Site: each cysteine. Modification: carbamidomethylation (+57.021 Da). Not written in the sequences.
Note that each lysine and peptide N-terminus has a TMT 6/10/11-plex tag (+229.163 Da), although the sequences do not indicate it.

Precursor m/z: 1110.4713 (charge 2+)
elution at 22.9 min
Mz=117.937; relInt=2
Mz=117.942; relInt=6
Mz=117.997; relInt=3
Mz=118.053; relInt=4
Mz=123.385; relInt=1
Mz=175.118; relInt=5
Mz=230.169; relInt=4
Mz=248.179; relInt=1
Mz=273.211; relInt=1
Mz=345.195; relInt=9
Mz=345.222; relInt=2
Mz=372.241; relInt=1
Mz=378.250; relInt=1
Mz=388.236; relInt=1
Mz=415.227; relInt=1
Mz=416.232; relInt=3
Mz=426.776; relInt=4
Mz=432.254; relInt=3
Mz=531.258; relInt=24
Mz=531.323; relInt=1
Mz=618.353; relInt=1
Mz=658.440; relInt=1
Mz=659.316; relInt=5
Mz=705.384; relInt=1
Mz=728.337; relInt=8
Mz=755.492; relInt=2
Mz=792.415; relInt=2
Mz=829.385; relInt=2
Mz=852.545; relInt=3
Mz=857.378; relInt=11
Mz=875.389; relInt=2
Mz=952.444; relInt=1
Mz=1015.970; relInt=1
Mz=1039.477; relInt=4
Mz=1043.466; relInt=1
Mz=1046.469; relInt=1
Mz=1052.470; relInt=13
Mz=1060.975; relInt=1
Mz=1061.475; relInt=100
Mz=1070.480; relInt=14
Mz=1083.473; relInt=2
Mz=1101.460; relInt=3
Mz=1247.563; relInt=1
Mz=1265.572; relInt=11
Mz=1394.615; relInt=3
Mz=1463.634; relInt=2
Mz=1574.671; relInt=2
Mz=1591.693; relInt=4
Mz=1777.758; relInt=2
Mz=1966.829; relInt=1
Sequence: DADQS[Phospho]EPESCSSSVSGLR
P(correct): 99%
PTMs: phosphorylation on S5
Error: +1.3 ppm
Share of listed intensity explained: 75%
Backbone bonds with an ion: 15 of 17
Organism: Danio rerio
Residues whose order the peaks leave open: P7-E8, G16-L17
Fragment annotation:
y1: 175.118
y3: 345.222
y4: 432.254
y5: 531.323
y6: 618.353
y7: 705.384
y8: 792.415
y9: 952.444
y10: 1039.477
y12: 1265.572
y13: 1394.615
b1: 345.195
b2: 416.232
b3: 531.258
b4: 659.316
y4-17: 415.227
y12-18: 1247.563
y14-98: 1463.634
y15-98: 1591.693
b5-98: 728.337
b6-98: 857.378
b8-98: 1083.473
a2: 388.236
p-98^2: 1061.475
p-18^2: 1101.460
whole tag: 230.169

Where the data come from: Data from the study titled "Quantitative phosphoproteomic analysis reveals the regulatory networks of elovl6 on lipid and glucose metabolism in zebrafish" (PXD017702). Organism(s): Danio rerio. Conditions of this sample: material: liver; extract: IMAC phosphopeptide enrichment; tmt mix: wild type and elovl6 knockout livers. Proteolysis was carried out with trypsin. Setup: Q Exactive Plus, HCD.